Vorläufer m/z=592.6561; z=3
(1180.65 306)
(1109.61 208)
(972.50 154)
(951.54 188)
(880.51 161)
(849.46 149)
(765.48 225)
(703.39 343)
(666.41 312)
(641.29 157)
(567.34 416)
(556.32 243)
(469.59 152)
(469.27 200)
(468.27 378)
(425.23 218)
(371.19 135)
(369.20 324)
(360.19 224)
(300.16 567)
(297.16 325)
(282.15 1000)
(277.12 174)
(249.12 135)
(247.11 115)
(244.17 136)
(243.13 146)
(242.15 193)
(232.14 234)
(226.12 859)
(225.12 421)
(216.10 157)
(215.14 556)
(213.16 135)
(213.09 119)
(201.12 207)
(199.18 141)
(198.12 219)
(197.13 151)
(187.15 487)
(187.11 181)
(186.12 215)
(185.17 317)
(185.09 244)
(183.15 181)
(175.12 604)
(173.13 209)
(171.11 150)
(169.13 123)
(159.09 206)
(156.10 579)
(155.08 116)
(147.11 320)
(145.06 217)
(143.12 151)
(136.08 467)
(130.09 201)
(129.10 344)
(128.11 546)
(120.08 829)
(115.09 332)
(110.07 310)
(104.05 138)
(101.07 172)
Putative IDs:
#1 [+42.0106]-LSGAPQASAADVVVVHGR - 99%
Elemental formula: C76H126N24O25; Theoretical neutral mass: 1774.9326 Da; Precursor error: +7.8 ppm; Matched intensity: 55%; Source protein: 3-ketoacyl-CoA thiolase, peroxisomal (ACAA1, P09110); Protein's organism: Homo sapiens; Observed mass: 1774.946 Da
Peak labels:
101.07: Q immonium
110.07: H immonium
128.11: a1
145.06: SG internal
156.10: b1
175.12: y1
198.12: PQ-CO internal
215.14: a2
216.10: SGA internal
225.12: b2-H2O
226.12: PQ internal
232.14: y2
243.13: b2
282.15: b3-H2O
297.16: APQ internal
300.16: b3
369.20: y3
371.19: b4
468.27: y4
567.34: y5
666.41: y6
703.39: y14²⁺
765.48: y7
880.51: y8
951.54: y9
1109.61: y11
1180.65: y12

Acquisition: The sample was prepared from Homo sapiens. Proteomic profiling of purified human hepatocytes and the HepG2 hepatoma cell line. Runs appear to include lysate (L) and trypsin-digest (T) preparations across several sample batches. Method used for fragmentation: HCD.